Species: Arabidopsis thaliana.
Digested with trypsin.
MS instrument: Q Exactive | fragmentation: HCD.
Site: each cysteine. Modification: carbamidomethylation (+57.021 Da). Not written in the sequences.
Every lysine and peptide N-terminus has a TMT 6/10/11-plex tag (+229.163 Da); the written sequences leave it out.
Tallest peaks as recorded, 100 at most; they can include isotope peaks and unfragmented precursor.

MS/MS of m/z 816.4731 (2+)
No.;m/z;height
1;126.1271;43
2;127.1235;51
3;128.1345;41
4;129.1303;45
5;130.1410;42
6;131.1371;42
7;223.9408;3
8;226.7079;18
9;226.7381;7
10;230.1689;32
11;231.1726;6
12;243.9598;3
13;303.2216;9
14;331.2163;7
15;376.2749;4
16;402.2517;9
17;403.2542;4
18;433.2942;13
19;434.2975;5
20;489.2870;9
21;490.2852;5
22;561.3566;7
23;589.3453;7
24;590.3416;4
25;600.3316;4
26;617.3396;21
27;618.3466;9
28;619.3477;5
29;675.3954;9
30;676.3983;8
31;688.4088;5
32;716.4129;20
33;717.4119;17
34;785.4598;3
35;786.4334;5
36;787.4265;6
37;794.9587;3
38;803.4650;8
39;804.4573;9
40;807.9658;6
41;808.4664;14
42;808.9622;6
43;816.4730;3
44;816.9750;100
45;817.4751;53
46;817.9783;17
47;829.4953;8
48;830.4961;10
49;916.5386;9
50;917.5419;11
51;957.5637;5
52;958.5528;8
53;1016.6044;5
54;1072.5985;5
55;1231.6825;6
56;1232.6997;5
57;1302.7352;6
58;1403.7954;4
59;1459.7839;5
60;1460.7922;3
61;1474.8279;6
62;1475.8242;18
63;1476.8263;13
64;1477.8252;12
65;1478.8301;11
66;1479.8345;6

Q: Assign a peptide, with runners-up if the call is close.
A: TASQVIQNQGK (very high, 99%)

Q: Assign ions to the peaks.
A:
376.2749	y1
433.2942	y2
561.3566	y3
675.3954	y4
803.4650	y5
916.5386	y6
331.2163	b1
402.2517	b2
489.2870	b3
617.3396	b4
716.4129	b5
829.4953	b6
957.5637	b7
786.4334	y5-NH3
303.2216	a1
589.3453	a4
688.4088	a5
807.9658	parent-NH3^2
816.4730	parent^2
230.1689	intact tag
126.1271	reporter
127.1235	reporter
128.1345	reporter
129.1303	reporter
130.1410	reporter
131.1371	reporter
231.1726	intact tag M+1
403.2542	b2 M+1
434.2975	y2 M+1
490.2852	b3 M+1
590.3416	a4 M+1
618.3466	b4 M+1
619.3477	b4 M+2
717.4119	b5 M+1

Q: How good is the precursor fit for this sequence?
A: The calculated m/z is 816.4777, so the error is -5.6 ppm.

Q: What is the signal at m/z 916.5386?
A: m/z 916.5386 = y6; the last 6 residues (IQNQGK), charge 1+.

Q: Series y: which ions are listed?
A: y1, y2, y3, y4, y5 and y6.

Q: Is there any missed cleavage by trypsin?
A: No, none.